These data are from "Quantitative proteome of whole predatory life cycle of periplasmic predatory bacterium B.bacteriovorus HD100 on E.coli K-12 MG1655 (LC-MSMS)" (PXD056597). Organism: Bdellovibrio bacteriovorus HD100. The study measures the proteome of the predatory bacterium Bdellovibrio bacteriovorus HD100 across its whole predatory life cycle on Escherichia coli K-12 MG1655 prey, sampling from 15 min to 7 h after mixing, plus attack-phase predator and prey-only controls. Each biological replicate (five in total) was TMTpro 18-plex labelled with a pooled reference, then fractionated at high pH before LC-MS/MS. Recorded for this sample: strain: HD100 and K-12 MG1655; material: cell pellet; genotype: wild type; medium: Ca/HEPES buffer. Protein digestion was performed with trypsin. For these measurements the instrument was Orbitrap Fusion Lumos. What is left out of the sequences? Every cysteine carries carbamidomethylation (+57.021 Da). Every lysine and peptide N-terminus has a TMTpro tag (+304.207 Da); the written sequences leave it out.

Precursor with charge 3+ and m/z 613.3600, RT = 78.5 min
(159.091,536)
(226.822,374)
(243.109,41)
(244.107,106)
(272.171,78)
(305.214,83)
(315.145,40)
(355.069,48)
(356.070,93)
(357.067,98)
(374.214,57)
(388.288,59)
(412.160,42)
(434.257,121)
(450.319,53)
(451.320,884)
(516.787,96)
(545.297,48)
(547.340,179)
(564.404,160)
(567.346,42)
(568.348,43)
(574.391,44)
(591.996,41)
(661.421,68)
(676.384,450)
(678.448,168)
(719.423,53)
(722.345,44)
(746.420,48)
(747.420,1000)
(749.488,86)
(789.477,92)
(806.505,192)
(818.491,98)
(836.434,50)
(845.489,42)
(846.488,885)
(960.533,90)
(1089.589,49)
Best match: EIEAVWGANIK (high, 99%)
Modified residues: only the fixed ones
Elemental formula: C72[13C]14H138N16[15N]4O23
Theoretical neutral mass: 1837.0595 Da
Precursor error: -0.7 ppm
Explained intensity: 78%
Bond coverage: 10 of 10
Protein match: Nucleotide-utilizing enzyme (cinA, Q6MNP3)
Precursor neutral mass: 1837.058 Da
Order taken from the database: none
Annotation: 159.091 [imm. W]; 243.109 [int. GAN]; 244.107 [int. WG]; 305.214 [intact tag]; 315.145 [int. WGA]; 434.257 [b1]; 451.320 [y1]; 547.340 [b2]; 564.404 [y2]; 661.421 [y3-NH3]; 676.384 [b3]; 678.448 [y3]; 719.423 [a4]; 747.420 [b4]; 749.488 [y4]; 789.477 [y5-NH3]; 806.505 [y5]; 818.491 [a5]; 846.488 [b5]; 1089.589 [b7]